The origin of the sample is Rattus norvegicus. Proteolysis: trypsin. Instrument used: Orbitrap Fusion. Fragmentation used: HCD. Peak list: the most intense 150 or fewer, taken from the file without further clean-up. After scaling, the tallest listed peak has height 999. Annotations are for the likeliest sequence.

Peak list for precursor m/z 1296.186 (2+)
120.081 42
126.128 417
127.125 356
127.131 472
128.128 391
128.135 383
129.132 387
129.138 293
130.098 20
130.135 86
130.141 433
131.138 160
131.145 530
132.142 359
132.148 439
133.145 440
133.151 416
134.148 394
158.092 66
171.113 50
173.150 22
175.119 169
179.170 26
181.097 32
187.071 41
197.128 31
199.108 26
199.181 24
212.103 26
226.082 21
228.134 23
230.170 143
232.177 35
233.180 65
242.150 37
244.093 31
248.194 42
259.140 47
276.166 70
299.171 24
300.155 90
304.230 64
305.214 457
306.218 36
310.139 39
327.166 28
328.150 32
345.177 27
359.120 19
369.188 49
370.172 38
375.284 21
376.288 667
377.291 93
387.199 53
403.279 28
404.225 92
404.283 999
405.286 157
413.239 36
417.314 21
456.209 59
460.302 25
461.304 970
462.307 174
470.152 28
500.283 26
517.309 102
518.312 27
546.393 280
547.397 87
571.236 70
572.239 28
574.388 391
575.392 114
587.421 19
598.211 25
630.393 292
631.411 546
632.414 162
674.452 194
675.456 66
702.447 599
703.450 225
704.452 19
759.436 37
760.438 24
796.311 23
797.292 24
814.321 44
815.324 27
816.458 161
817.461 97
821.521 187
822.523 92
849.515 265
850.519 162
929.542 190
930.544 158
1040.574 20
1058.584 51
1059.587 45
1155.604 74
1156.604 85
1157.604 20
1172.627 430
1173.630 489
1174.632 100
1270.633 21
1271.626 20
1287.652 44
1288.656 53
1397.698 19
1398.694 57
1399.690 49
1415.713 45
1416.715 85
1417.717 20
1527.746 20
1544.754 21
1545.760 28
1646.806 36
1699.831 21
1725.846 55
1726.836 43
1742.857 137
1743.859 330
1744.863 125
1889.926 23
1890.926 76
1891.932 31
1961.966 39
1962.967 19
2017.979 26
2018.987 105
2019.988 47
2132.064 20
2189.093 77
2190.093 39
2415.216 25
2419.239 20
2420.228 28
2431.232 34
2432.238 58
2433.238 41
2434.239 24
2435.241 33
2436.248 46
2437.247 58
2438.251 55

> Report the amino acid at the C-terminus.
Arginine [R].

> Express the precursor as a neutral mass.
2590.357 Da, found by subtracting 1.00728 from the m/z and multiplying the difference by 2.

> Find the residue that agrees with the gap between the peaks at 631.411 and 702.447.
The distance between the peaks is 71.036, which fits the residue mass of alanine (A), 71.037.

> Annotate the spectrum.
175.119 → y1
276.166 → y2
404.225 → y3
517.309 → y4
630.393 → y5
759.436 → y6
816.458 → y7
929.542 → y8
1058.584 → y9
1172.627 → y10
1287.652 → y11
1415.713 → y12
1544.754 → y13
1742.857 → y15
1889.926 → y16
2017.979 → y18
404.283 → b1
461.304 → b2
574.388 → b3
631.411 → b4
702.447 → b5
849.515 → b6
1961.966 → b16
158.092 → y1-NH3
259.140 → y2-NH3
387.199 → y3-NH3
500.283 → y4-NH3
1040.574 → y9-H2O
1155.604 → y10-NH3
1270.633 → y11-NH3
1397.698 → y12-H2O
1398.694 → y12-NH3
376.288 → a1
546.393 → a3
674.452 → a5
821.521 → a6
171.113 → int GI
181.097 → int PT-H2O
187.071 → int GE
199.108 → int PT
228.134 → int GIG
242.150 → int LQ
244.093 → int QD
299.171 → int GIGA
300.155 → int EIG
310.139 → int PTE-H2O
328.150 → int PTE
359.120 → int DNE
413.239 → int IGEL
456.209 → int PTEQ
571.236 → int PTEQD
120.081 → imm. F
305.214 → intact tag
126.128 → reporter ion
127.125 → reporter ion
127.131 → reporter ion
128.128 → reporter ion
128.135 → reporter ion
129.132 → reporter ion
129.138 → reporter ion
130.135 → reporter ion
130.141 → reporter ion
131.138 → reporter ion
131.145 → reporter ion
132.142 → reporter ion
132.148 → reporter ion
133.145 → reporter ion
133.151 → reporter ion
134.148 → reporter ion
306.218 → intact tag isotope
377.291 → a1 isotope
405.286 → b1 isotope
462.307 → b2 isotope
518.312 → y4 isotope
547.397 → a3 isotope
572.239 → int PTEQD isotope
575.392 → b3 isotope
632.414 → b4 isotope
675.456 → a5 isotope
703.450 → b5 isotope
704.452 → b5 2nd isotope
760.438 → y6 isotope
817.461 → y7 isotope
822.523 → a6 isotope
850.519 → b6 isotope
930.544 → y8 isotope
1059.587 → y9 isotope
1156.604 → y10-NH3 isotope
1157.604 → y10-NH3 2nd isotope
1173.630 → y10 isotope
1174.632 → y10 2nd isotope
1271.626 → y11-NH3 isotope
1288.656 → y11 isotope
1399.690 → y12-NH3 isotope
1545.760 → y13 isotope
1962.967 → b16 isotope

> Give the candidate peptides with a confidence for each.
1. (+304.21)-VGIGAFPTEQDNEIGELLQTR	99%

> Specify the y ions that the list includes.
y1, y2, y3, y4, y5, y6, y7, y8, y9, y10, y11, y12, y13, y15, y16 and y18.

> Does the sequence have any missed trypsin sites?
None present.

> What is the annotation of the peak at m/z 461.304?
Peak at m/z 461.304, assigned b2: the first 2 residues (VG), charge 1+.